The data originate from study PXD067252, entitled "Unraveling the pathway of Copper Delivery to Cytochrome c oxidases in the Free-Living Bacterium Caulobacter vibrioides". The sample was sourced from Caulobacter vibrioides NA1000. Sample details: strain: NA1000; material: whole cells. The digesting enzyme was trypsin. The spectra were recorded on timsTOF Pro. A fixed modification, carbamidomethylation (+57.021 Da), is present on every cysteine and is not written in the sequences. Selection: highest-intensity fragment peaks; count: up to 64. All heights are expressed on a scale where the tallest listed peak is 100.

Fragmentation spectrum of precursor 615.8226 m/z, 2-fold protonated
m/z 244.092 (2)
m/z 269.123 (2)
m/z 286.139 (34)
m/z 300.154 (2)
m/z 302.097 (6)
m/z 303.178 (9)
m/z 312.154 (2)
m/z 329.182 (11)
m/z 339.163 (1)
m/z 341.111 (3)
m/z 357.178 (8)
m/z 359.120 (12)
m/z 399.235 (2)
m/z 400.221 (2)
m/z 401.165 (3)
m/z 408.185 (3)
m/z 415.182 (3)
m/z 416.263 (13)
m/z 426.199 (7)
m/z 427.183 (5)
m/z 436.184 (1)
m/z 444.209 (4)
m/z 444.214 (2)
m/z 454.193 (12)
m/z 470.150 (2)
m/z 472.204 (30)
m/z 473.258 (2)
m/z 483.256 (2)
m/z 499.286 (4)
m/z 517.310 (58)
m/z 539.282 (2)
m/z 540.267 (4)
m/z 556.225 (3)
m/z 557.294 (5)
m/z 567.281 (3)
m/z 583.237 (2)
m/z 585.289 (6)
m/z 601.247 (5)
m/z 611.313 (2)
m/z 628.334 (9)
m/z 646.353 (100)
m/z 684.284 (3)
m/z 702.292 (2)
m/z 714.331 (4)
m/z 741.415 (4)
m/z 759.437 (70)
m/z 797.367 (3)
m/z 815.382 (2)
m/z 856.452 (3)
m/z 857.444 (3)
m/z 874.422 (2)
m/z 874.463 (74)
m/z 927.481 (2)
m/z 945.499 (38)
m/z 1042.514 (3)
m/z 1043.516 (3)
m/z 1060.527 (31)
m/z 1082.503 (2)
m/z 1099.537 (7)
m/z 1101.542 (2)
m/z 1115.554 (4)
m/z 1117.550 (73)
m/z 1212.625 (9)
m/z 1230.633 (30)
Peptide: IGDADLETLQR
Assignment confidence: very strong, 99%
PTMs: none
Molecular formula: C51H87N15O20
Monoisotopic mass: 1229.6252 Da
Protein: Histidine ammonia-lyase (hutH, B8H2S1)
Neutral mass: 1229.631 Da
Fragment ions: 244.09 GDA internal, 286.14 b3, 300.15 ADL internal, 302.10 DAD internal, 303.18 y2, 329.18 a4, 339.16 b4-H2O, 357.18 b4, 359.12 GDAD internal, 399.24 y3-NH3, 415.18 DADL internal, 416.26 y3, 444.21 a5, 454.19 b5-H2O, 472.20 b5, 473.26 y8 2+, 517.31 y4, 557.29 a6, 567.28 b6-H2O, 585.29 b6, 646.35 y5, 714.33 b7, 759.44 y6, 797.37 b8-H2O, 815.38 b8, 856.45 y7-H2O, 857.44 y7-NH3, 874.46 y7, 945.50 y8, 1042.51 y9-H2O, 1043.52 y9-H2O 13C, 1060.53 y9, 1099.54 y10-H2O, 1117.55 y10, 1230.63 precursor